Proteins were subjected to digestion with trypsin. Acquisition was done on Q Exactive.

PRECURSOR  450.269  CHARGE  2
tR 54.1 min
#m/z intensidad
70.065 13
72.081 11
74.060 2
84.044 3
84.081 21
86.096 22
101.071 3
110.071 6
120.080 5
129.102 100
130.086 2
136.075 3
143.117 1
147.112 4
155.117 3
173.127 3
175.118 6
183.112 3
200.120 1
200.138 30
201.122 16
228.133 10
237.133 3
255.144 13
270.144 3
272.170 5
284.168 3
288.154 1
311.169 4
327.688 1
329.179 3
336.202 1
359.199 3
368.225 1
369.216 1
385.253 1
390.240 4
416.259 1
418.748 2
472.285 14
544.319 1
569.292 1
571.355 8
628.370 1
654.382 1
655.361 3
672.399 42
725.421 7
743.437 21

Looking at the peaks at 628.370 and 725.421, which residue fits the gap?
That is a gap of 97.051, so it matches proline (P) (residue mass 97.053).

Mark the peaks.
175.118 (y1 +R) | 272.170 (y2 +P) | 359.199 (y3 +S) | 571.355 (y5 +IV) | 329.179 (b3 +KEA) | 628.370 (b6 +IVS) | 725.421 (b7 +P) | 255.144 (y2-NH3) | 311.169 (b3-H2O) | 70.065 (Imm-P) | 72.081 (Imm-V) | 84.044 (Imm-E-H2O) | 84.081 (Imm-K-NH3) | 86.096 (Imm-L/I)

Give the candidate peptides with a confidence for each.
KEAIVSPR, 0.90

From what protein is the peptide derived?
DDE Tnp4 domain-containing protein (MEDL_47145, A0A8S3TLJ7), residues 73 to 80.

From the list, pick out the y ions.
y1, y2, y3 and y5.